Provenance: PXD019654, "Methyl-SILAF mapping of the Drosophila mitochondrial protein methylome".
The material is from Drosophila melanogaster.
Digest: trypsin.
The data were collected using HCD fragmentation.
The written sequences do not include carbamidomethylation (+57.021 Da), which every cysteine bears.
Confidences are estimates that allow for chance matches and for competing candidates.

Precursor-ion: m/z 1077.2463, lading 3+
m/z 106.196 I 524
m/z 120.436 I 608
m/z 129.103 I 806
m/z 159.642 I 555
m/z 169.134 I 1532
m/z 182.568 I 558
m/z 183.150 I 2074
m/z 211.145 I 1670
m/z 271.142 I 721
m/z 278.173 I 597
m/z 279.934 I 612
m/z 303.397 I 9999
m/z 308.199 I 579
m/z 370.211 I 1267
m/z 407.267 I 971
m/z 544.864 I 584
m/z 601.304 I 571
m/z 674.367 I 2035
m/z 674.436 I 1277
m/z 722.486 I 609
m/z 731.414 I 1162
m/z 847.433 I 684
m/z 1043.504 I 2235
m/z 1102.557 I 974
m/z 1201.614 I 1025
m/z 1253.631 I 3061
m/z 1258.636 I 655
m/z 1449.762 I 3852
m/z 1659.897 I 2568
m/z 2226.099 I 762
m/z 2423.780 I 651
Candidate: KFVNEIDAGQVGVNVPIPVPLPMFSFTGTR
Probability: 0.90
Modifications: none | Chemical formula: C149H233N37O41S | Calculated mass: 3228.7005 Da | Mass error: +5.1 ppm | Matched intensity: 43% | Backbone bonds with an ion: 8 of 29
Peak labels: 271.142: GVN internal, 308.199: PIP internal, 370.211: VGVN internal, 407.267: VPIP internal, 601.304: b11²⁺, 731.414: b6, 1043.504: y9, 1102.557: b10, 1201.614: b11, 1253.631: y11, 1258.636: b12, 1449.762: y13, 1659.897: y15